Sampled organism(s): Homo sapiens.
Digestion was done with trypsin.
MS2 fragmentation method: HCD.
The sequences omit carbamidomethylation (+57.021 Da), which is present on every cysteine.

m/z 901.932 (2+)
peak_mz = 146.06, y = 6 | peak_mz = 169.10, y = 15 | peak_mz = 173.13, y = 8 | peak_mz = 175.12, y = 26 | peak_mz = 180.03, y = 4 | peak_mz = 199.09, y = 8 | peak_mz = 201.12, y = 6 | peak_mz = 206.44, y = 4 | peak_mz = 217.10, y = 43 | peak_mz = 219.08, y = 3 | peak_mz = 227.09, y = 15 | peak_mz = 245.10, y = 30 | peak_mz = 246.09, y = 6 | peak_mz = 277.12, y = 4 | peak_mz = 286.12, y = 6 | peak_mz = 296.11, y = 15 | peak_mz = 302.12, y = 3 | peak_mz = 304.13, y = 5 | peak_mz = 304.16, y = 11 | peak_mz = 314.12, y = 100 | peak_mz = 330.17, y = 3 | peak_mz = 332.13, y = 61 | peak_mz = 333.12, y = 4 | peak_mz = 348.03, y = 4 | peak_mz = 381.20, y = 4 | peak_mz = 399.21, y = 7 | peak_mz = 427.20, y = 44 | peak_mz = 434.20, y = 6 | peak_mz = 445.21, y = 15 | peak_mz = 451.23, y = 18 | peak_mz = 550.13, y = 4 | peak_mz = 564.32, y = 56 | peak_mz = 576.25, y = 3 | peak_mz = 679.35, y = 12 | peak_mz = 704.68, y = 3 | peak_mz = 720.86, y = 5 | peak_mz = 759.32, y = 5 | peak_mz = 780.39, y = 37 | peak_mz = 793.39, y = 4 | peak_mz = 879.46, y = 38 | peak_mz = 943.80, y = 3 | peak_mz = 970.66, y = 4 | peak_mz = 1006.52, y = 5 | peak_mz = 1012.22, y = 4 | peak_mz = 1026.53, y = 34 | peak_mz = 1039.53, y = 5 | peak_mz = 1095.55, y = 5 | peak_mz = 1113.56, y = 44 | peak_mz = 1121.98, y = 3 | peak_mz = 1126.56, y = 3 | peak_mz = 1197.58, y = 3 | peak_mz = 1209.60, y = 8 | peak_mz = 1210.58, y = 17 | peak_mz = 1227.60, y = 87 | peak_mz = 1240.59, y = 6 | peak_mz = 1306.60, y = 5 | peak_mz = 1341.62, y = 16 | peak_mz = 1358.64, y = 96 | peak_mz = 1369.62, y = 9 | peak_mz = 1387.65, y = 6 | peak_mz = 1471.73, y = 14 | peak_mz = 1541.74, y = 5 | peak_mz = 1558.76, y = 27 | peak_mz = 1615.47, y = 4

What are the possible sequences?
1) (+42.01)-AMSIMNSFVTDIFER (prob. 90%)

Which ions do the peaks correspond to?
173.13 → internal SI-CO
175.12 → y1
201.12 → internal SI
217.10 → a2
219.08 → internal MS
227.09 → b2-H2O
245.10 → b2
246.09 → internal MN
277.12 → internal FE
304.13 → a3
304.16 → y2
314.12 → b3-H2O
330.17 → internal TDI
332.13 → b3
333.12 → internal MNS
427.20 → b4-H2O
434.20 → y3-NH3
445.21 → b4
451.23 → y3
564.32 → y4
576.25 → b5
679.35 → y5
759.32 → b7-H2O
780.39 → y6
879.46 → y7
1026.53 → y8
1095.55 → y9-H2O
1113.56 → y9
1209.60 → y10-H2O
1210.58 → y10-NH3
1227.60 → y10
1341.62 → y11-NH3
1358.64 → y11
1471.73 → y12
1541.74 → y13-NH3
1558.76 → y13

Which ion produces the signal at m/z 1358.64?
At m/z 1358.64 the ion is y11, which denotes the last 11 residues (MNSFVTDIFER), charge 1+.

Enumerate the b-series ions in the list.
b2, b3, b4 and b5.